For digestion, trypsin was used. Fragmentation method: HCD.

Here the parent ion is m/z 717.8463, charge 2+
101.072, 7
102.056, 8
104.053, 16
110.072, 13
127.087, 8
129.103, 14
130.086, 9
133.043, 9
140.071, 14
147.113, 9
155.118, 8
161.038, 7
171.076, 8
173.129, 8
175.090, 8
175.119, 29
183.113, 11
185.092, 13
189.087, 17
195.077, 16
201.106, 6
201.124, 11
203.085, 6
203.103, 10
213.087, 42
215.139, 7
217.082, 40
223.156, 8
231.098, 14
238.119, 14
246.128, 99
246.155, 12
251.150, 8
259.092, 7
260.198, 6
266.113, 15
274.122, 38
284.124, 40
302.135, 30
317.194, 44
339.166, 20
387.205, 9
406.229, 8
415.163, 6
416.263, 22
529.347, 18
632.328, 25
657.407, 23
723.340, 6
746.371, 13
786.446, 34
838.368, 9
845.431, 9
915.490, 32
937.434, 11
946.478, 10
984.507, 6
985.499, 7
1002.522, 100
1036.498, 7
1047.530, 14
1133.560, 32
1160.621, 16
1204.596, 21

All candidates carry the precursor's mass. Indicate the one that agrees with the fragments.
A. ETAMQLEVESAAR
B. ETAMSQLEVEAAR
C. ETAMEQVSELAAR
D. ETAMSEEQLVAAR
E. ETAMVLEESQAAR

D, which is ETAMSEEQLVAAR. The b and y ion matches total 9 for A, 9 for B, 8 for C, 13 for D and 8 for E.

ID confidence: 90%
Annotation: 101.072 [Imm-Q] | 102.056 [a1] | 104.053 [Imm-M] | 175.090 [int(AM-CO)] | 175.119 [y1] | 189.087 [int(SE-CO)] | 203.085 [int(AM)] | 203.103 [a2] | 213.087 [b2-H2O] | 217.082 [int(SE)] | 231.098 [b2] | 246.155 [y2] | 259.092 [int(EE)] | 284.124 [b3-H2O] | 302.135 [b3] | 317.194 [y3] | 415.163 [b4-H2O] | 416.263 [y4] | 529.347 [y5] | 657.407 [y6] | 786.446 [y7] | 915.490 [y8] | 984.507 [y9-H2O] | 985.499 [y9-NH3] | 1002.522 [y9] | 1133.560 [y10] | 1204.596 [y11]
Probable co-eluting peptide: C(+57.02)ILTTVNPETGTK [z=2] - 147.113 [y1] | 274.122 [b2] | 387.205 [b3] | 406.229 [y4] | 632.328 [y6] | 746.371 [y7] | 845.431 [y8] | 946.478 [y9] | 1047.530 [y10] | 1160.621 [y11]